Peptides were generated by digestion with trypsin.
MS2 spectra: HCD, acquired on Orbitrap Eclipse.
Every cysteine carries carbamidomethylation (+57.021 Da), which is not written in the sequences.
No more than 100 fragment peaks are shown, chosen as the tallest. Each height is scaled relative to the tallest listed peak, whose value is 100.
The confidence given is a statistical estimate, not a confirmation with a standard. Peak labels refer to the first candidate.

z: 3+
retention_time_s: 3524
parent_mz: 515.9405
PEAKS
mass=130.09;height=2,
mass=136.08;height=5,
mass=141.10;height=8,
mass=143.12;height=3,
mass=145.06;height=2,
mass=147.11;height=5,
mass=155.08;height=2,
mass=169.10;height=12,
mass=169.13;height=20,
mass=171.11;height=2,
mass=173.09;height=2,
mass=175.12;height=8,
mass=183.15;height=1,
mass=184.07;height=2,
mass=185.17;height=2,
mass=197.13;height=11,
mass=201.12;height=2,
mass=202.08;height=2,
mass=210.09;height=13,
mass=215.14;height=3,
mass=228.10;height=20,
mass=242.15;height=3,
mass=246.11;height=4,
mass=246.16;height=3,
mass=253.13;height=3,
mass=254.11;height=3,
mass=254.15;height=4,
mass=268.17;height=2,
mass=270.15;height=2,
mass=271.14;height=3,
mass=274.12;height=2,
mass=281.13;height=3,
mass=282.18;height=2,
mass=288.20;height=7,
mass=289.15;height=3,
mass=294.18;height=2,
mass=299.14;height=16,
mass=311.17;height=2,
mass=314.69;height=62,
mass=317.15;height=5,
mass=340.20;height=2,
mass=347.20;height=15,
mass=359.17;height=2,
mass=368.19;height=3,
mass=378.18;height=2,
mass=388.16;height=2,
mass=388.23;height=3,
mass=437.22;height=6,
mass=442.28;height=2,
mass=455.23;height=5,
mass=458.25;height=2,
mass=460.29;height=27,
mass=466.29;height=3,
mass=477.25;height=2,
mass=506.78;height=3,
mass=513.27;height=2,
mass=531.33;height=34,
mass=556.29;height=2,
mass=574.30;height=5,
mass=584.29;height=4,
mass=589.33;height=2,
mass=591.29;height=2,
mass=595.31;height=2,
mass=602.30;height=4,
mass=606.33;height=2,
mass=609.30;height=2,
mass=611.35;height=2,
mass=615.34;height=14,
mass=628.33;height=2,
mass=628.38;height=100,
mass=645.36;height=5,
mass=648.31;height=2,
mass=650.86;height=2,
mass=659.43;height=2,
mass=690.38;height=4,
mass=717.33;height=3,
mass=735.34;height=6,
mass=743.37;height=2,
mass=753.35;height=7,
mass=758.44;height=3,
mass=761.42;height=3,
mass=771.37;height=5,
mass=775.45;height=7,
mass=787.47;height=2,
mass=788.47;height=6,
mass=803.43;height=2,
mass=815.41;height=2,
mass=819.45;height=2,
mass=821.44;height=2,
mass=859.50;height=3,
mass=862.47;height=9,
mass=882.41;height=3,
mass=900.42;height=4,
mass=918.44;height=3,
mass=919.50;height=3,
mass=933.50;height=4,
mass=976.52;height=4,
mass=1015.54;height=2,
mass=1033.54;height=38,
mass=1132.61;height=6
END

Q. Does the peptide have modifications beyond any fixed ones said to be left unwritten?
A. No, there is none to report.

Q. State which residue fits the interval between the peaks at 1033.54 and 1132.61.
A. The gap comes to 99.07. The residue that fits is valine (V), residue mass 99.07.

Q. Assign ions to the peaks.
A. 175.12 -> y1, 246.16 -> y2, 347.20 -> y3, 460.29 -> y4, 531.33 -> y5, 628.38 -> y6, 314.69 -> y6 2+, 775.45 -> y7, 388.23 -> y7 2+, 919.50 -> y9, 976.52 -> y10, 1033.54 -> y11, 1132.61 -> y12, 615.34 -> y13 2+, 650.86 -> y14 2+, 145.06 -> b2, 246.11 -> b3, 317.15 -> b4, 513.27 -> b6, 771.37 -> b10, 918.44 -> b11, 442.28 -> y4-H2O, 611.35 -> y6-NH3, 1015.54 -> y11-H2O, 606.33 -> y13-H2O 2+, 228.10 -> b3-H2O, 299.14 -> b4-H2O, 609.30 -> b8-H2O, 753.35 -> b10-H2O, 900.42 -> b11-H2O, 289.15 -> a4, 743.37 -> a10, 141.10 -> internal-AP-CO, 155.08 -> internal-TA-H2O, 169.10 -> internal-AP, 169.13 -> internal-PV-CO, 173.09 -> internal-TA, 184.07 -> internal-GGS-H2O, 197.13 -> internal-PV, 202.08 -> internal-GGS, 215.14 -> internal-IT, 254.15 -> internal-PVG, 268.17 -> internal-APV, 270.15 -> internal-TAP, 271.14 -> internal-VGGG, 282.18 -> internal-PAI, 311.17 -> internal-PVGG, 368.19 -> internal-PVGGG, 455.23 -> internal-PVGGGS

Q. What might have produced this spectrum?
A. GSTAPVGGGSFPAITAR (prob. 99%)

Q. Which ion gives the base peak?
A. The ion y6 accounts for m/z 628.38: the last 6 residues (PAITAR), charge 1+.

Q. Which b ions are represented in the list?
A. b2, b3, b4, b6, b10 and b11.

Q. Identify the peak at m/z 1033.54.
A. m/z 1033.54 is due to y11, that is, the last 11 residues (GGGSFPAITAR), charge 1+.